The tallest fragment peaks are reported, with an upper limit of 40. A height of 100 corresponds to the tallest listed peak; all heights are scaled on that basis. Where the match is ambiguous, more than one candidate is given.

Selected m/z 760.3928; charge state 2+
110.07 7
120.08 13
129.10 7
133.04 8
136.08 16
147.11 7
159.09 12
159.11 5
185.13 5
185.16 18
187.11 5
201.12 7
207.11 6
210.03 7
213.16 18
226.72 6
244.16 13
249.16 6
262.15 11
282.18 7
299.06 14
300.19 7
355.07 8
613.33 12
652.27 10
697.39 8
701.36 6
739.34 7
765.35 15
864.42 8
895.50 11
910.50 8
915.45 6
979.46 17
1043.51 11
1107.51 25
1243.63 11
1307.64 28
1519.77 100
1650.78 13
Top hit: IVSLQDVLM[Oxidation]QDSR
Match confidence: high, 99%
Molecular formula: C63H110N18O23S | Explained intensity: 57% | Bond coverage: 8 of 12 | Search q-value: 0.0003 | Protein match: Cyclin-dependent kinase 1 (CDK1, P06493) | Protein positions: 63-75 | Taxon: Homo sapiens | Specificity: one end was not made by the enzyme
Assigned peaks: [(185.16, "a2"), (213.16, "b2"), (262.15, "y2"), (282.18, "b3-H2O"), (300.19, "b3"), (652.27, "y5"), (765.35, "y6"), (864.42, "y7"), (915.45, "y8-CH4SO"), (979.46, "y8"), (1043.51, "y9-CH4SO"), (1107.51, "y9"), (1243.63, "y11-CH4SO"), (1307.64, "y11"), (1519.77, "parent")]

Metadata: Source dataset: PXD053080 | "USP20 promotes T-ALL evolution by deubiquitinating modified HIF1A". The sample originates from Homo sapiens. Cleavage enzyme: trypsin. The measurements were made on Orbitrap Exploris 480. Where isotope peaks gave a fragment's charge, it was converted to its singly charged m/z.